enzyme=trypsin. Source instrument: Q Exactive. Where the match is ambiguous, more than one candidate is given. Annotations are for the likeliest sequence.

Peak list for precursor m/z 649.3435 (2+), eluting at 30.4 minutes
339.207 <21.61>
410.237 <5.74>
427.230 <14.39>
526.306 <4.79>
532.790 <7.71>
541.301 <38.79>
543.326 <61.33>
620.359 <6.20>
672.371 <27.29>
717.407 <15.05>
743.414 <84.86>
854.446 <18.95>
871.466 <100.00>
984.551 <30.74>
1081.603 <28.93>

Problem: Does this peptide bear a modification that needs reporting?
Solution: No, there is none to report.

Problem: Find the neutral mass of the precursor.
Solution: Using (m/z − 1.00728) × 2, the mass is 1296.672 Da.

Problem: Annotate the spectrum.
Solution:
- 543.33: y5
- 672.37: y6 +E
- 871.47: y8 +QA
- 984.55: y9 +L
- 1081.60: y10 +P
- 541.30: y10++
- 854.45: y8-NH3
- 427.23: y8-H2O++
- 532.79: y10-NH3++

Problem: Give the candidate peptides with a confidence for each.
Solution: TDPLQAEPGTIR 99%

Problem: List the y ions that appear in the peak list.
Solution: y5, y6, y8, y9 and y10.

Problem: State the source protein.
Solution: Nucleoside diphosphate kinase II, chloroplastic (NDPK2, O64903), residues 173 to 184 (not unique: other genes encoding it, 1).

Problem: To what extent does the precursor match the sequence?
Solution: The m/z calculates to 649.3410, so the error is +3.9 ppm.

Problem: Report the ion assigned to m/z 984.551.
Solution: The ion at m/z 984.551 is y9, corresponding to the last 9 residues (LQAEPGTIR), charge 1+.